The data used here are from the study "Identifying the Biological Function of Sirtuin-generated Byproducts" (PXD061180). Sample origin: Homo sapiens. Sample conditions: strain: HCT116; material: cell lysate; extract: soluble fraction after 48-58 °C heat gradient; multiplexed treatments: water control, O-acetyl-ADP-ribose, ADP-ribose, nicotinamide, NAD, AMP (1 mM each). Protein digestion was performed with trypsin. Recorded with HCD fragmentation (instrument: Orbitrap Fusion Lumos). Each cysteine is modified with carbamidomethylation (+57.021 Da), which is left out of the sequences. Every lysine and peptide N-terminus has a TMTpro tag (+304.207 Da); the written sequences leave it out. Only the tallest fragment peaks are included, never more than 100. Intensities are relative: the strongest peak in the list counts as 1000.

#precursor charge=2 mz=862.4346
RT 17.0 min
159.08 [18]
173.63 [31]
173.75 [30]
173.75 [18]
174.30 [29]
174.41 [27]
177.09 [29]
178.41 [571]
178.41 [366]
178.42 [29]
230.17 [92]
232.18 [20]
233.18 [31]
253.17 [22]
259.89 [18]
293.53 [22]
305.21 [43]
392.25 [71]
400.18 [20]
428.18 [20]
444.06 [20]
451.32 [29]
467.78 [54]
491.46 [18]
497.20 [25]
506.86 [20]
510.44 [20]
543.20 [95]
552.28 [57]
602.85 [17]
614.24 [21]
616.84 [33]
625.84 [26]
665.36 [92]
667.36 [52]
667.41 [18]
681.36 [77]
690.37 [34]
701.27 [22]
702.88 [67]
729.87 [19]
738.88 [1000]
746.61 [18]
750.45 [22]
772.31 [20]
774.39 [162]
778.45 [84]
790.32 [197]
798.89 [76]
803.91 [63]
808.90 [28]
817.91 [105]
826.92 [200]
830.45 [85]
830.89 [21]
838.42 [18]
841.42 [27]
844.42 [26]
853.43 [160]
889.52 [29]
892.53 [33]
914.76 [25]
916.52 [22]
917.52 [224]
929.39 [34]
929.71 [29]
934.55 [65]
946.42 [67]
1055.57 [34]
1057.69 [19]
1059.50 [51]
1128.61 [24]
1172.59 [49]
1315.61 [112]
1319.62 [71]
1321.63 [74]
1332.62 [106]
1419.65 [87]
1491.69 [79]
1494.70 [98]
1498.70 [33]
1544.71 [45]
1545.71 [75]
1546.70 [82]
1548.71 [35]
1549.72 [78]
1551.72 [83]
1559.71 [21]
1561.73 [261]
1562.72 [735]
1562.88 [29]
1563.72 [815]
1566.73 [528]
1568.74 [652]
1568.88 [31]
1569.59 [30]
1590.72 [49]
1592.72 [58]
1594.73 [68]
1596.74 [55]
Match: SCILRPGGSEDASA
Confidence: 99%
Could also be: none in contention
PTMs: only the fixed ones; Theoretical neutral mass: 1722.8531 Da; Error: +0.9 ppm; Protein: Thimet oligopeptidase (THOP1, P52888); Residues: 643-656; Species: Homo sapiens; Termini: one end was not made by the enzyme
Explained peaks: y2-H2O+ = 159.08, y2+ = 177.09, cleaved tag = 305.21, b1+ = 392.25, int PGGSE = 428.18, int PGGSED = 543.20, b2+ = 552.28, b9++ = 616.84, b3+ = 665.36, b10++ = 681.36, b11-H2O++ = 729.87, b11++ = 738.88, a4+ = 750.45, y9-H2O+ = 772.31, b12++ = 774.39, b4+ = 778.45, y9+ = 790.32, b13-H2O++ = 808.90, b13++ = 817.91, precursor-H2O++ = 853.43, b5-NH3+ = 917.52, y10-NH3+ = 929.39, b5+ = 934.55, y10+ = 946.42, y11+ = 1059.50, b8-NH3+ = 1128.61, y12+ = 1172.59, y13+ = 1332.62